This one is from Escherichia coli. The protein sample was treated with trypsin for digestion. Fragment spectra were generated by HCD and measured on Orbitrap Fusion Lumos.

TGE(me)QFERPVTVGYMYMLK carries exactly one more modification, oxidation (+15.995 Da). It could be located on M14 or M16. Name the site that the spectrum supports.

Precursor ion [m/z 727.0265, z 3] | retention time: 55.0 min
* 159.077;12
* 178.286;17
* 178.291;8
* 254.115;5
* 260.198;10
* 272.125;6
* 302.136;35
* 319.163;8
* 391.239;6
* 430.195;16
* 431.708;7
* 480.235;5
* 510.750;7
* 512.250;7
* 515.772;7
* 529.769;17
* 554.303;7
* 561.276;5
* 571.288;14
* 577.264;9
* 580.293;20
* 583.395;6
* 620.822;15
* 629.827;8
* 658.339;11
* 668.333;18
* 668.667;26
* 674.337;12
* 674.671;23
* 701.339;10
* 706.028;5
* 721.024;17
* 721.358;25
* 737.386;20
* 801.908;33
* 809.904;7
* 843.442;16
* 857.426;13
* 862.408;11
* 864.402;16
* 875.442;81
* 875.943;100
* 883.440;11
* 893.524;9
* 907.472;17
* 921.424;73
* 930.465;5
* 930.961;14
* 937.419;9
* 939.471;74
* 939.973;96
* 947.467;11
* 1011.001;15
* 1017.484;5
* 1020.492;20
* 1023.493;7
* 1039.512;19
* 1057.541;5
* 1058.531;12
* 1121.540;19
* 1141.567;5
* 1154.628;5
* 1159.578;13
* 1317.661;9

Localized to M14: TGE(me)QFERPVTVGYM(ox)YMLK. ion(s): y3 at 391.239 and y4 at 554.303 | fits: M14 | does not fit: M16.

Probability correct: 0.90
Peak labels: 260.198 (y2) | 391.239 (y3) | 554.303 (y4) | 701.339 (y5) | 864.402 (y6) | 921.424 (y7) | 1020.492 (y8) | 510.750 (y8^2+) | 1121.540 (y9) | 561.276 (y9^2+) | 1317.661 (y11) | 737.386 (y12^2+) | 801.908 (y13^2+) | 875.442 (y14^2+) | 939.471 (y15^2+) | 1011.001 (y16^2+) | 674.337 (y16^3+) | 1039.512 (y17^2+) | 159.077 (b2) | 302.136 (b3) | 430.195 (b4) | 577.264 (b5) | 862.408 (b7) | 431.708 (b7^2+) | 480.235 (b8^2+) | 1058.531 (b9) | 529.769 (b9^2+) | 1159.578 (b10) | 580.293 (b10^2+) | 629.827 (b11^2+) | 658.339 (b12^2+) | 857.426 (y7-CH4SO) | 1057.541 (y9-CH4SO) | 843.442 (y14-CH4SO^2+) | 907.472 (y15-CH4SO^2+) | 930.465 (y15-H2O^2+) | 930.961 (y15-NH3^2+) | 1141.567 (b10-H2O) | 571.288 (b10-H2O^2+) | 620.822 (b11-H2O^2+) | 721.024 (precursor-H2O^3+) | 721.358 (precursor-NH3^3+) | 254.115 (internal-E(me)Q-H2O) | 272.125 (internal-E(me)Q) | 674.671 (y16^3+ isotope) | 875.943 (y14^2+ isotope) | 939.973 (y15^2+ isotope)